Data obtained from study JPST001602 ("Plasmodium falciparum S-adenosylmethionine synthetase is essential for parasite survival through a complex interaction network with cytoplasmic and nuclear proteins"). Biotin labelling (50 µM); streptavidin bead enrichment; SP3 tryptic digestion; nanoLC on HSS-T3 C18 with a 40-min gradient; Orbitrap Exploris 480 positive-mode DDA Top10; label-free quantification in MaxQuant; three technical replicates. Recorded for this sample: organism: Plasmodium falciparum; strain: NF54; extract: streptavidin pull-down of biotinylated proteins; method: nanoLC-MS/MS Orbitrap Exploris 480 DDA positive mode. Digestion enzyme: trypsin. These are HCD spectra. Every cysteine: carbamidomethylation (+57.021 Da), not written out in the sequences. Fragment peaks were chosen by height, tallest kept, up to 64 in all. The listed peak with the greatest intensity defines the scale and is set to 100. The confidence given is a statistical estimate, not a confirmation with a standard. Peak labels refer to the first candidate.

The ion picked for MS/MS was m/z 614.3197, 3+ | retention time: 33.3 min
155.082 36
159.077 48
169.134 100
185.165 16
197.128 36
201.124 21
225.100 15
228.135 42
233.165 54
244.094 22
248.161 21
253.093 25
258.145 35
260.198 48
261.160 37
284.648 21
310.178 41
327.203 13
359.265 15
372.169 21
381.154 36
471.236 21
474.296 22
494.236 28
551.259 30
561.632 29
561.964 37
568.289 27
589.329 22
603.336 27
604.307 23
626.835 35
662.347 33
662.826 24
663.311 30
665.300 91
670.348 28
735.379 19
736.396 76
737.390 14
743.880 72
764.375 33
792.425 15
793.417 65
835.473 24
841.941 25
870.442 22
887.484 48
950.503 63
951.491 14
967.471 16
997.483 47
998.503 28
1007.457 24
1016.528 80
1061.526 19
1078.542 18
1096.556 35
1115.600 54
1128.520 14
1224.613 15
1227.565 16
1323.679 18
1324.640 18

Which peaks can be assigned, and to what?
260.198,y2+
359.265,y3+
474.296,y4+
603.336,y5+
887.484,y8+
1016.528,y9+
1115.600,y10+
626.835,y11++
670.348,y12++
743.880,y13++
793.417,y14++
841.941,y15++
561.632,y15+++
870.442,y16++
159.077,b2+
735.379,y13-NH3++
228.135,a3+
372.169,internal-FSH
471.236,internal-VFSH
568.289,internal-PVFSH
561.964,y15+++ isotope

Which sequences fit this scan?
{"TGPVFSHVEGNIEDVLK": "99%"}